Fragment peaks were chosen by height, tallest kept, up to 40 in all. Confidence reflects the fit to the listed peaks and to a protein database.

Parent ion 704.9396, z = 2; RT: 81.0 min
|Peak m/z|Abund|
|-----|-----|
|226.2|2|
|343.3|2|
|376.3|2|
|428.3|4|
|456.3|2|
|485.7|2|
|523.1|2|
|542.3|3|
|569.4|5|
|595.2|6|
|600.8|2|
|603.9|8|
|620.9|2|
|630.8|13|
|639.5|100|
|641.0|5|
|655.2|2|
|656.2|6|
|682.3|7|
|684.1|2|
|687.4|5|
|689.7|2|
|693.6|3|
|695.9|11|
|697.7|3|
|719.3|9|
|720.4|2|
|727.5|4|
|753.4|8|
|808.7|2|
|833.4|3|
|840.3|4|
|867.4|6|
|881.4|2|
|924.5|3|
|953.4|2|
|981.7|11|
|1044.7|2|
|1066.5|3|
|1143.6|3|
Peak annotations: 542.3 [y6], 656.2 [y7 +N], 727.5 [y8 +A], 840.3 [y9 +L], 1066.5 [y11 +II], 456.3 [b2 +[+229.1629]-LI], 569.4 [b3 +I], 682.3 [b4 +L], 753.4 [b5 +A], 867.4 [b6 +N], 924.5 [b7 +G], 981.7 [b8 +G], 695.9 [parent-H2O++]
Match: [+229.1629]-LIILANGGPQAL
Estimated confidence: 0.99
Could also be: -
Modified residues: a TMT 6/10/11-plex tag on the N-terminus
Formula: C62[13C]4H114N15[15N]O17
Calculated mass: 1407.8652 Da
Bond coverage: 8 of 11
From protein: Junction plakoglobin (JUP, P14923)
Location: 304-315
Observed mass: 1407.865 Da
Specificity: one end was not made by the enzyme
Residues whose order the peaks leave open: P9-L12

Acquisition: Sample organism: Homo sapiens. Conditions of this sample: material: cells (streptavidin-enriched proximity-labeled proteins); genotype: doxycycline-inducible AT1R-APEX overexpression; extract: biotin-streptavidin enrichment; method: TMT multiplexed labeling, Orbitrap. Enzyme: trypsin. Tandem mass spectra were obtained by CID. The fragment scans are low resolution (about ±0.5 m/z).